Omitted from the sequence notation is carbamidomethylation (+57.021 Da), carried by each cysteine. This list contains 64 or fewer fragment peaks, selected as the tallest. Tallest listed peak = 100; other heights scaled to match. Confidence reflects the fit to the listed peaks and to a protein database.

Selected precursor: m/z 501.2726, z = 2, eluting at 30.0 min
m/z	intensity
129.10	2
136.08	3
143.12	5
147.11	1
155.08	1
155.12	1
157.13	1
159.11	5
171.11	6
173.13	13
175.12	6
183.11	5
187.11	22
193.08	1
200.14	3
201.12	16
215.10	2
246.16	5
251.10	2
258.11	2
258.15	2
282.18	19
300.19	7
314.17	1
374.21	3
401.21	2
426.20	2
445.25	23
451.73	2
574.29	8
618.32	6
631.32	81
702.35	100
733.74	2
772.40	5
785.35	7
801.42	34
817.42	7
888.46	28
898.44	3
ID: LSVAGEAQAR [0.99]
Modifications: none
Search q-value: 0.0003
Interpreted peaks:
internal VA-28: 143.12
internal SV-28: 159.11
internal VA: 171.11
a2: 173.13
y1: 175.12
b2-18: 183.11
internal SV: 187.11
b2: 201.12
y2: 246.16
internal AGE: 258.11
internal SVA: 258.15
b3-18: 282.18
b3: 300.19
y3: 374.21
y8^2+: 401.21
y4: 445.25
y5: 574.29
y6: 631.32
y7: 702.35
y8: 801.42
y9: 888.46

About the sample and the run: The peptides come from proteins digested with trypsin. MS2 spectra: HCD, acquired on Q Exactive.